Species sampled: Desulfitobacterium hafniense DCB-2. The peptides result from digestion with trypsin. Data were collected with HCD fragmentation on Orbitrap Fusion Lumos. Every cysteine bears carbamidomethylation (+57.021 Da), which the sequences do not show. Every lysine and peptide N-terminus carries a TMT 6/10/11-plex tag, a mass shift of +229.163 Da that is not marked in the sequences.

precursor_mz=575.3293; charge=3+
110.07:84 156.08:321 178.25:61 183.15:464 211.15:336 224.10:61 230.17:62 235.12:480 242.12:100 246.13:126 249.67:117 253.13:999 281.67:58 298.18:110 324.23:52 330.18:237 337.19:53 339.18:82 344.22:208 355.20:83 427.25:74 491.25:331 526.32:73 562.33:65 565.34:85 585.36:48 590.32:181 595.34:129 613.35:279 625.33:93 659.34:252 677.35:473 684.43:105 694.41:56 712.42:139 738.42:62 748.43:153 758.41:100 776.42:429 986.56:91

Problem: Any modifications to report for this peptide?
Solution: Yes, it bears oxidation on M2.

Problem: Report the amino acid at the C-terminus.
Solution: It is histidine (H).

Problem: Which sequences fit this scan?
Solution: NM(ox)VSVPLIGTTIPH [0.99]

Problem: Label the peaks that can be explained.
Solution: y1 at 156.08; y2 at 253.13; y6 at 625.33; y7 at 738.42; b1 at 344.22; b2 at 491.25; b3 at 590.32; b4 at 677.35; b5 at 776.42; b7 at 986.56; y2-H2O at 235.12; b2-CH4SO at 427.25; b3-CH4SO at 526.32; b4-CH4SO at 613.35; b4-H2O at 659.34; b5-CH4SO at 712.42; b5-H2O at 758.41; a3 at 562.33; a5 at 748.43; PL-CO internal at 183.15; PL internal at 211.15; PLI internal at 324.23; immonium H at 110.07; tag ion at 230.17

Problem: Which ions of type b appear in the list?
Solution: b1, b2, b3, b4, b5 and b7.

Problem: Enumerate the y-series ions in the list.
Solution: y1, y2, y6 and y7.

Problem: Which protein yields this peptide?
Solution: Small ribosomal subunit protein uS5 (rpsE, B8G1Y3), residues 70 to 83.